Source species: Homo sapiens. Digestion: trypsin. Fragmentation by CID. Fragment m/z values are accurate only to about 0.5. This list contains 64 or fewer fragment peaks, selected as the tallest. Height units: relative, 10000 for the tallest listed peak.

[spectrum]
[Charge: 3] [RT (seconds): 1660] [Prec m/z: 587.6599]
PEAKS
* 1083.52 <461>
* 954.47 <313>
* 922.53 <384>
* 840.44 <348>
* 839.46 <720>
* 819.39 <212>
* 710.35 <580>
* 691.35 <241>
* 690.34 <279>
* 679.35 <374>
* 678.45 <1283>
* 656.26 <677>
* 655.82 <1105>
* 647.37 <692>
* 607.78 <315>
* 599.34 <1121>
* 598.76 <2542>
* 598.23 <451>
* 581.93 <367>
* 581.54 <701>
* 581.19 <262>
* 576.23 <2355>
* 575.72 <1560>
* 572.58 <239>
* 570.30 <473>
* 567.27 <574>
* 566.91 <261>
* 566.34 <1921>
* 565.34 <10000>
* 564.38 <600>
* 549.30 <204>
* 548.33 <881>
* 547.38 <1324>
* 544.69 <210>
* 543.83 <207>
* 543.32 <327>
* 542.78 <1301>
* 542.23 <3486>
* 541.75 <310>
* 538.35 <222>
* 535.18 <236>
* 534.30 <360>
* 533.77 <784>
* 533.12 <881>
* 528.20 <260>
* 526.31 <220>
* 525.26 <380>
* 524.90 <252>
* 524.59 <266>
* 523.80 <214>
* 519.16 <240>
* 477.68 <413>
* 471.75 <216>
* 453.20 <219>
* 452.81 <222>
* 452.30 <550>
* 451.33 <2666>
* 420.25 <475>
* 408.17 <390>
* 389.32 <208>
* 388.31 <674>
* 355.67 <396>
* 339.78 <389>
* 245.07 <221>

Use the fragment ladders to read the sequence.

Precursor m/z 587.6599, charge 3+, neutral mass 1759.958 Da.

Here is the y series, read from the C-terminus and starting from water plus a proton (19.018):
y1 451.33: +432.31 = K(+304.21)
y2 565.34: +114.01 = N
y3 678.45: +113.11 = L/I
y5 922.53: +244.08 = a mass that would fit D + E, or F + P, or L/I + M, or M(+15.99) + P
Last y ion to MH+: 838.44 = an unassigned stretch

b ladder, read from the N-terminal end, beginning with a proton (1.007):
b2 547.38: +546.37 = a mass that would fit K(+304.21) + N
b3 710.35: +162.97 = Y
b4 839.46: +129.11 = E
b5 954.47: +115.01 = D
b6 1083.52: +129.05 = E
Taking water and the last b ion from MH+ leaves 659.43 = an unassigned stretch

The steps fix [546.37 Da]YEDELNK[+304.2071], where a mass stands for residues that they leave open. L is written for L/I.

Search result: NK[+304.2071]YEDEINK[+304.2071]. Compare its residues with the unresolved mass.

Gap 546.37 -> NK[+304.2071] (546.345)
Calculated mass 1759.960 Da; observed 1759.958 Da.

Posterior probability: 0.99
Peak assignments:
451.33 y1
565.34 y2
678.45 y3
922.53 y5
607.78 y7^2+
547.38 b2
710.35 b3
839.46 b4
420.25 b4^2+
954.47 b5
1083.52 b6
542.23 b6^2+
655.82 b8^2+
533.12 b6-H2O^2+
598.76 b7^2+ or y7-H2O^2+
452.30 y1 isotope
566.34 y2 isotope
679.35 y3 isotope
840.44 b4 isotope